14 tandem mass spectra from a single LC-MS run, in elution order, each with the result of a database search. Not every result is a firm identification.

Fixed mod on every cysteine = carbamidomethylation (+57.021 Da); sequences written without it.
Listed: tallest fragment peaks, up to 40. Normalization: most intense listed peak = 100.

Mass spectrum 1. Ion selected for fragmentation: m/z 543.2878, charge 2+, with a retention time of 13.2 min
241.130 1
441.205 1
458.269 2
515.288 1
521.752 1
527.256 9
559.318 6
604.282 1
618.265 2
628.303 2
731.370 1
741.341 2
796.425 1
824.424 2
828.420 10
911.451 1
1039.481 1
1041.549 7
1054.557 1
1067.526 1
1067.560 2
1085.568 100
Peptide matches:
1. TRPGDTPVSR - 99%
Matched peaks: 458.269 [y4] | 559.318 [y5 +T] | 731.370 [y7 +GD] | 828.420 [y8 +P] | 527.256 [b5] | 628.303 [b6 +T] | 824.424 [b8 +PV] | 911.451 [b9 +S] | 241.130 [b2-NH3] | 796.425 [a8] | 1085.568 [precursor]

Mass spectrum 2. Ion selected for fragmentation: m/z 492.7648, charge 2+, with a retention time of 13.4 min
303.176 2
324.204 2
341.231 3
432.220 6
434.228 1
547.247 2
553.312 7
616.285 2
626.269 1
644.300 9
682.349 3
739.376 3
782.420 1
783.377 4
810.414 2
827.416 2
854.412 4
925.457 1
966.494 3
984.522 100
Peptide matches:
1. LARPDEGAR - 99%
Matched peaks: 303.176 [y3 +GAR] | 432.220 [y4 +E] | 547.247 [y5 +D] | 644.300 [y6 +P] | 341.231 [b3 +LAR] | 553.312 [b5 +PD] | 682.349 [b6 +E] | 739.376 [b7 +G] | 810.414 [b8 +A] | 783.377 [y7-NH3] | 854.412 [y8-NH3] | 324.204 [b3-NH3] | 782.420 [a8] | 984.522 [precursor]

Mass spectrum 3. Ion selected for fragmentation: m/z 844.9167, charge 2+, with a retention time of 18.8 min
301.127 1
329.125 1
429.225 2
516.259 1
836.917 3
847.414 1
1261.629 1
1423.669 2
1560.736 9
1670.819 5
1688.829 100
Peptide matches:
1. KHYSGNMQGLQQAAR - 90%
Matched peaks: 1423.669 [y13] | 1560.736 [y14 +H] | 429.225 [b3 +KHY] | 516.259 [b4 +S] | 1688.829 [precursor]

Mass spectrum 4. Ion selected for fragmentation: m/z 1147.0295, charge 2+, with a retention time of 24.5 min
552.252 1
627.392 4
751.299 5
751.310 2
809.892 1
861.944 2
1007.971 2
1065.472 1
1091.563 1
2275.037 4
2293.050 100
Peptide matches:
1. FMAQTGDPTNTGEGGSDRPNLK - 60%
Matched peaks: 627.392 [y5] | 1007.971 [y20^2] | 751.310 [b7] | 1065.472 [b21-NH3^2] | 2293.050 [precursor]

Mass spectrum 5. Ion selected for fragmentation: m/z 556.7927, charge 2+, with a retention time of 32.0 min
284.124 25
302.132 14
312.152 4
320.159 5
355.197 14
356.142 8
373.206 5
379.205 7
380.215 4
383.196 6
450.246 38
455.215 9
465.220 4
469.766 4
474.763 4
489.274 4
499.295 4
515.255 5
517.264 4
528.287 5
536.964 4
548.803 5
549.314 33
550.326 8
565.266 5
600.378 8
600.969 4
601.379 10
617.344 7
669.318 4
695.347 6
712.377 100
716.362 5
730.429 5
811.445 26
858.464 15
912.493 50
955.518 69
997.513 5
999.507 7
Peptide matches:
1. AETVYVAGFR - 99%
Matched peaks: 379.205 [y3 +GFR] | 450.246 [y4 +A] | 549.314 [y5 +V] | 712.377 [y6 +Y] | 811.445 [y7 +V] | 912.493 [y8 +T] | 302.132 [b3 +AET] | 695.347 [y6-NH3] | 284.124 [b3-H2O] | 383.196 [b4-H2O] | 716.362 [b7-H2O]

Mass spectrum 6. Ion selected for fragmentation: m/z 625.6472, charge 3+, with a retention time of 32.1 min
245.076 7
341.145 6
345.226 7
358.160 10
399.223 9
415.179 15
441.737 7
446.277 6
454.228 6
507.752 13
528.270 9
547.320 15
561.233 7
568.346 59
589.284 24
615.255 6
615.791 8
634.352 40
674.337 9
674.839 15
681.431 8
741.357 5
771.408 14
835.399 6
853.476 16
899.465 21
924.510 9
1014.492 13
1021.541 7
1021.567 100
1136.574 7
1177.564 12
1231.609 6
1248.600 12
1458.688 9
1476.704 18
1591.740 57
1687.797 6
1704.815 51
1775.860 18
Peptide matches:
1. VALDEVAYDGAHSTTIGR - 99%
Matched peaks: 345.226 [y3 +IGR] | 446.277 [y4 +T] | 547.320 [y5 +T] | 634.352 [y6 +S] | 771.408 [y7 +H] | 899.465 [y9 +GA] | 1014.492 [y10 +D] | 507.752 [y10^2] | 1177.564 [y11 +Y] | 589.284 [y11^2] | 1248.600 [y12 +A] | 674.337 [y13^2 +V] | 1476.704 [y14 +E] | 1591.740 [y15 +D] | 1704.815 [y16 +L] | 1775.860 [y17 +A] | 399.223 [b4] | 528.270 [b5 +E] | 615.791 [y12-H2O^2] | 1458.688 [y14-H2O] | 1687.797 [y16-NH3] | 245.076 [int. DE] | 358.160 [int. LDE] | 415.179 [int. DEVA] | 674.839 [y13^2 iso1]
Likely interfering peptide: LDPAGDIPPVAGK [z=2] - 454.228 [b5] | 568.346 [y6] | 681.431 [y7] | 853.476 [y9] | 924.510 [y10] | 1021.567 [y11]

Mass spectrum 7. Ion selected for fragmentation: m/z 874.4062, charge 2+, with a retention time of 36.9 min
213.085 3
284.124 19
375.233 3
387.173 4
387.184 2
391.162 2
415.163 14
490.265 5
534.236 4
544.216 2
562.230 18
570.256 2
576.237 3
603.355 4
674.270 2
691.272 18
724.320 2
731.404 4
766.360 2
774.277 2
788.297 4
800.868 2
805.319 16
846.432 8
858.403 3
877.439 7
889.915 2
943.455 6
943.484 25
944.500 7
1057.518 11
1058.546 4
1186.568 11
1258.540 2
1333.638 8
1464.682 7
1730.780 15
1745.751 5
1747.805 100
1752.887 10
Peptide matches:
1. DPAMFENPDQLDVTR - 99%
Matched peaks: 375.233 [y3 +VTR] | 490.265 [y4 +D] | 603.355 [y5 +L] | 731.404 [y6 +Q] | 846.432 [y7 +D] | 943.484 [y8 +P] | 1057.518 [y9 +N] | 1186.568 [y10 +E] | 1333.638 [y11 +F] | 1464.682 [y12 +M] | 213.085 [b2 +DP] | 284.124 [b3 +A] | 415.163 [b4 +M] | 562.230 [b5 +F] | 691.272 [b6 +E] | 805.319 [b7 +N] | 1258.540 [b11] | 724.320 [y12-NH3^2] | 544.216 [b5-H2O] | 788.297 [b7-NH3] | 534.236 [a5] | 1747.805 [precursor] | 391.162 [int. FEN]

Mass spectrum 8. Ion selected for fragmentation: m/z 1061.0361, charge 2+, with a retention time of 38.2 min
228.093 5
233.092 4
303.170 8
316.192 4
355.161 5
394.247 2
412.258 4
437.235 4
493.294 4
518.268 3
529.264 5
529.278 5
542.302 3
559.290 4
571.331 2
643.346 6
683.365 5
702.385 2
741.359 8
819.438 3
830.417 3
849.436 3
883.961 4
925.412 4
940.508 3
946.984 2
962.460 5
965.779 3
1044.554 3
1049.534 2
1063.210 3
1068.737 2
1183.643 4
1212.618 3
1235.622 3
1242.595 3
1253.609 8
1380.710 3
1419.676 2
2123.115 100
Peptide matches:
1. VMLLSSAGQWVAHPDPEQR - 60%
Matched peaks: 529.278 [y4] | 741.359 [y6 +PD] | 1419.676 [y12] | 702.385 [b7] | 1380.710 [b13]

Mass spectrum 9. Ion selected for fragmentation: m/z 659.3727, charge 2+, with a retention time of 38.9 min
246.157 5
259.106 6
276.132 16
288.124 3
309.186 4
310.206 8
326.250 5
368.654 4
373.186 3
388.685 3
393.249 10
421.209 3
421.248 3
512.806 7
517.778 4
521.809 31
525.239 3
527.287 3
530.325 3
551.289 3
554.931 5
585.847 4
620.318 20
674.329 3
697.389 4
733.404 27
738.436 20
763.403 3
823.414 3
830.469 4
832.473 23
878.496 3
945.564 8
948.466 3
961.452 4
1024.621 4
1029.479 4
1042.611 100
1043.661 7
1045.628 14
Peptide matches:
1. FQPLVLTVDGTK - 99%
Matched peaks: 620.318 [y6] | 733.404 [y7 +L] | 832.473 [y8 +V] | 945.564 [y9 +L] | 1042.611 [y10 +P] | 521.809 [y10^2] | 585.847 [y11^2 +Q] | 276.132 [b2 +FQ] | 373.186 [b3 +P] | 512.806 [y10-H2O^2] | 259.106 [b2-NH3]

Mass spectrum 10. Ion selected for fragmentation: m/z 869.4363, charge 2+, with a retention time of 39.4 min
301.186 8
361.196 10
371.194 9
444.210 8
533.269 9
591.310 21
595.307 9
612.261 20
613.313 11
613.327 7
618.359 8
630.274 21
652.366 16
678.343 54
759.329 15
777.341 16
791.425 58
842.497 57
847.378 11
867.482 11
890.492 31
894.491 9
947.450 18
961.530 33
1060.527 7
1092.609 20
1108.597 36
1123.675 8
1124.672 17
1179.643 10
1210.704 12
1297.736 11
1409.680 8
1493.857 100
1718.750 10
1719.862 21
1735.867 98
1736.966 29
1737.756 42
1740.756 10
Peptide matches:
1. GTGLDDAFAVISTQNTK - 99%
Matched peaks: 591.310 [y5] | 678.343 [y6 +S] | 791.425 [y7 +I] | 890.492 [y8 +V] | 961.530 [y9 +A] | 1108.597 [y10 +F] | 1179.643 [y11 +A] | 1409.680 [y13 +DD] | 444.210 [b5] | 630.274 [b7 +DA] | 777.341 [b8 +F] | 947.450 [b10 +AV] | 1060.527 [b11 +I] | 612.261 [b7-H2O] | 759.329 [b8-H2O]

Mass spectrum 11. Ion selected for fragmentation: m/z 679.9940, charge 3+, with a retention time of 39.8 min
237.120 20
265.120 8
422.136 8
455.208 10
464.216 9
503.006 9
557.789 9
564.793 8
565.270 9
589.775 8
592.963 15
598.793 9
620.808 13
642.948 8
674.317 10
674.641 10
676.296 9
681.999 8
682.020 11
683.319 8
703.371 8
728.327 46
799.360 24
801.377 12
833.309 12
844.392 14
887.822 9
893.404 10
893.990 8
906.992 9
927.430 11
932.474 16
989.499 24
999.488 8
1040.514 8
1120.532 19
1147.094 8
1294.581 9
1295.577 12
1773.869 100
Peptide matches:
1. TYFERFPGIQAYMDATK - 90%
Matched peaks: 565.270 [y5] | 728.327 [y6 +Y] | 799.360 [y7 +A] | 927.430 [y8 +Q] | 464.216 [y8^2] | 1040.514 [y9 +I] | 1773.869 [y15] | 265.120 [b2 +TY] | 844.392 [b6] | 455.208 [y8-H2O^2] | 237.120 [a2] | 674.317 [precursor-NH3^3]

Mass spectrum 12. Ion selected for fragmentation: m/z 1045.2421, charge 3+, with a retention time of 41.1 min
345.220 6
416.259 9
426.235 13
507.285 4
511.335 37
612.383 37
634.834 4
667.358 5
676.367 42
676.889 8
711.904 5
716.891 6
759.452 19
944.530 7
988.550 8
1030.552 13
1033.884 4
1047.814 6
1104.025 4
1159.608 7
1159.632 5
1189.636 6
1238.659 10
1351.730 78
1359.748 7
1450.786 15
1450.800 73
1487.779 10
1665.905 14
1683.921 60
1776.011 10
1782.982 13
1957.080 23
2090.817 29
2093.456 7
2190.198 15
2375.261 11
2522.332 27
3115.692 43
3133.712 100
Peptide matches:
1. RAVLAPGTQTENLVPVQTVNTNAFPVAGIR - 90%
Matched peaks: 345.220 [y3 +GIR] | 416.259 [y4 +A] | 612.383 [y6 +PV] | 759.452 [y7 +F] | 944.530 [y9 +NA] | 1159.632 [y11 +NT] | 1359.748 [y13 +TV] | 1487.779 [y14 +Q] | 1683.921 [y16 +PV] | 1782.982 [y17 +V] | 511.335 [b5] | 1238.659 [b12] | 1351.730 [b13 +L] | 676.367 [b13^2] | 1450.800 [b14 +V] | 2190.198 [b21] | 2375.261 [b23 +NA] | 2522.332 [b24 +F] | 1665.905 [y16-H2O] | 667.358 [b13-H2O^2] | 716.891 [b14-H2O^2] | 1957.080 [b19-H2O] | 3133.712 [precursor] | 426.235 [int. PVQT]

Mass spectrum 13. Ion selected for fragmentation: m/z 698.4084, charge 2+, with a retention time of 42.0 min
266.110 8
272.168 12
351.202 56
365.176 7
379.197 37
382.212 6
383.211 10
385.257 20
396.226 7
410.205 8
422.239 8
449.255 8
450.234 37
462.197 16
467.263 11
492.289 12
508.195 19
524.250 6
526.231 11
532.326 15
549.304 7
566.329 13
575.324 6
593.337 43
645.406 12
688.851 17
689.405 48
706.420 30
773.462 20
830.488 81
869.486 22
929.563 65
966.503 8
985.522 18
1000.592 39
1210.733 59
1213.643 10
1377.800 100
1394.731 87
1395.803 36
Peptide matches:
1. QGPIAVGQIFLPR - 99%
Matched peaks: 272.168 [y2 +PR] | 385.257 [y3 +L] | 532.326 [y4 +F] | 645.406 [y5 +I] | 773.462 [y6 +Q] | 830.488 [y7 +G] | 929.563 [y8 +V] | 1000.592 [y9 +A] | 1210.733 [y11 +PI] | 396.226 [b4] | 467.263 [b5 +A] | 566.329 [b6 +V] | 492.289 [y9-NH3^2] | 266.110 [b3-NH3] | 379.197 [b4-NH3] | 449.255 [b5-H2O] | 450.234 [b5-NH3] | 549.304 [b6-NH3] | 689.405 [precursor-H2O^2] | 1395.803 [precursor]

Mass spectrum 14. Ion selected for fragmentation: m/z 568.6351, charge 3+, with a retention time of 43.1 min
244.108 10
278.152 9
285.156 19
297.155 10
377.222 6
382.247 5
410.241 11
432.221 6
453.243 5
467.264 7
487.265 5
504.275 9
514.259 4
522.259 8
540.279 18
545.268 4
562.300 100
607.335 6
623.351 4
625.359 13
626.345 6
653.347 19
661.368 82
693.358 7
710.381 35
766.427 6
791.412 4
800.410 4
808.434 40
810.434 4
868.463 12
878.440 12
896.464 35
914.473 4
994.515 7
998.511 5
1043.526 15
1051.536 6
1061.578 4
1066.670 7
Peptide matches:
1. DKPQALGWFVGQVMK - 99%
Matched peaks: 278.152 [y2 +MK] | 377.222 [y3 +V] | 562.300 [y5 +GQ] | 661.368 [y6 +V] | 808.434 [y7 +F] | 994.515 [y8 +W] | 1051.536 [y9 +G] | 540.279 [b5] | 710.381 [b7 +LG] | 896.464 [b8 +W] | 1043.526 [b9 +F] | 487.265 [y4-H2O] | 545.268 [y5-NH3] | 791.412 [y7-NH3] | 693.358 [b7-NH3] | 868.463 [a8] | 244.108 [int. GW] | 285.156 [int. VGQ] | 297.155 [int. PQA] | 410.241 [int. PQAL] | 432.221 [int. FVGQ]

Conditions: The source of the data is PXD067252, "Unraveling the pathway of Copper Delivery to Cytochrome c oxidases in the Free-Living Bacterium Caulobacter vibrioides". The sample was prepared from Caulobacter vibrioides NA1000. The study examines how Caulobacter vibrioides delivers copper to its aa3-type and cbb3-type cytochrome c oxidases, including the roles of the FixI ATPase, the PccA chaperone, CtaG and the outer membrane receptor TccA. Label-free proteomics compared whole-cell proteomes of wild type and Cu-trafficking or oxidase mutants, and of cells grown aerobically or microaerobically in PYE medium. Recorded for this sample: strain: NA1000; material: whole cells. Protein cleavage by trypsin. Note that the instrument was timsTOF Pro.